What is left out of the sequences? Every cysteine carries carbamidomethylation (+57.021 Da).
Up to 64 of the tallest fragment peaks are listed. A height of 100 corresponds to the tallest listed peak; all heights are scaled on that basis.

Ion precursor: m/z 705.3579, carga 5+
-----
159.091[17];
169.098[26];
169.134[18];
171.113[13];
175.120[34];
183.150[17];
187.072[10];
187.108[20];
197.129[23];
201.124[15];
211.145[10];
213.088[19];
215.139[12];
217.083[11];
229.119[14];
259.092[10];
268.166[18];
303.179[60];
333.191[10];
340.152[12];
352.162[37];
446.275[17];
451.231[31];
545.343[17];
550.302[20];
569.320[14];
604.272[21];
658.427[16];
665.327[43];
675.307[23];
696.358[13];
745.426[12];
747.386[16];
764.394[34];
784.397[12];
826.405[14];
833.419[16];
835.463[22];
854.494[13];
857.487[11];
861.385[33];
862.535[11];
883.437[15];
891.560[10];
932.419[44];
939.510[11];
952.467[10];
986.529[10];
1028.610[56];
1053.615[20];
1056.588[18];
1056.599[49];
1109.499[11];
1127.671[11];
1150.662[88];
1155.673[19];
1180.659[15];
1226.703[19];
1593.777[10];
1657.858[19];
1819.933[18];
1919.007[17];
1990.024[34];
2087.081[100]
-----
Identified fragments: {"y1 +R": 175.120, "y2 +Q": 303.179, "y5 +GED": 604.272, "y6 +A": 675.307, "y7 +W": 861.385, "y8 +A": 932.419, "y14": 1593.777, "y16 +LL": 1819.933, "y17 +V": 1919.007, "y18 +A": 1990.024, "y19 +P": 2087.081, "y19^3": 696.358, "b3 +VDH": 352.162, "b4 +V": 451.231, "b5 +V": 550.302, "b6 +D": 665.327, "b7 +V": 764.394, "b10 +SEE": 1109.499, "b8-H2O": 833.419, "a2": 187.108, "int. PA": 169.098, "int. VP-CO": 169.134, "int. AV": 171.113, "int. GE": 187.072, "int. VP": 197.129, "int. LD-CO": 201.124, "int. PD": 213.088, "int. SE": 217.083, "int. LD": 229.119, "int. EE": 259.092, "int. VPA": 268.166, "imm. W": 159.091}
Leading candidate: VDHVVDVSEELDVPAVLLRPDGHVAWAGEDQR
Match probability: 99%
Chemical formula: C154H240N44O51
Share of listed intensity explained: 57%
Protein: Pentachlorophenol 4-monooxygenase (pcpB5, A0ABY3YY57)
Protein's organism: Streptomyces rimosus
Measured neutral mass: 3521.753 Da
Order taken from the database: V1-H3, S8-E10, L11-V13, R19-V24, G28-D30

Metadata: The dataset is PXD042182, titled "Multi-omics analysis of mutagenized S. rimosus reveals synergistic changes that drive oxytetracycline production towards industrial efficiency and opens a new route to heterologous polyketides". The sample was obtained from Streptomyces rimosus subsp. rimosus. Digested with trypsin. The experiment used Q Exactive HF as its mass spectrometer. The peak lists were processed by MaxQuant, which moves fragments of known charge to their 1+ m/z.